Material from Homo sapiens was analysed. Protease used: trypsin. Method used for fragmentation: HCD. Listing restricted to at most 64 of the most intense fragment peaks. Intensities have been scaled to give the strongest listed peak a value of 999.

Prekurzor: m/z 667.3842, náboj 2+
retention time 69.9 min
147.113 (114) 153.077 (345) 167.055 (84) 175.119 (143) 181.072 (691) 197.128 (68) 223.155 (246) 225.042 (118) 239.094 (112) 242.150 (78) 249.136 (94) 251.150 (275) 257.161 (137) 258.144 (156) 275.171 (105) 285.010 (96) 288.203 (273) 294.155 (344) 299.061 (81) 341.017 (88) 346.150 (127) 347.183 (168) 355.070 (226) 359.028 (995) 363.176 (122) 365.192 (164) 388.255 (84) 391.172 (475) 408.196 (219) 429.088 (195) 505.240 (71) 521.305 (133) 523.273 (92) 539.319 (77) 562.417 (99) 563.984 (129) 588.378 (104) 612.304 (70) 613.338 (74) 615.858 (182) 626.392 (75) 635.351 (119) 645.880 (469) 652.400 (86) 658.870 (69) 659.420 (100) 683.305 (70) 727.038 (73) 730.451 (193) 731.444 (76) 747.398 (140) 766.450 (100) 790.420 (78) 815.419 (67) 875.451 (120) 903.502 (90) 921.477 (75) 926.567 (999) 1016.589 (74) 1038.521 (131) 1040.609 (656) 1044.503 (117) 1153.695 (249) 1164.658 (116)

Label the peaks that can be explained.
y1 = 147.113, a1 = 153.077, b1 = 181.072, internal-PV = 197.128, internal-IQ = 242.150, y2-18 = 257.161, y2-17 = 258.144, y2 = 275.171, b2 = 294.155, b7-17^2+ = 365.192, y3 = 388.255, b3-17 = 391.172, b3 = 408.196, internal-PVAASL = 539.319, p-17^2+ = 658.870, y7 = 730.451, b8-18 = 815.419, y9 = 926.567, y10 = 1040.609, y11 = 1153.695

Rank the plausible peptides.
[Carbamyl]-HINPVAASLIQK
Probability correct: 99%

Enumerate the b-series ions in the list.
b1, b2 and b3.

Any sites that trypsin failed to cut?
There are none.

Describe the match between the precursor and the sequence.
m/z (calc) = 667.3830; error = +1.8 ppm.

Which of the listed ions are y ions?
y1, y2, y3, y7, y9, y10 and y11.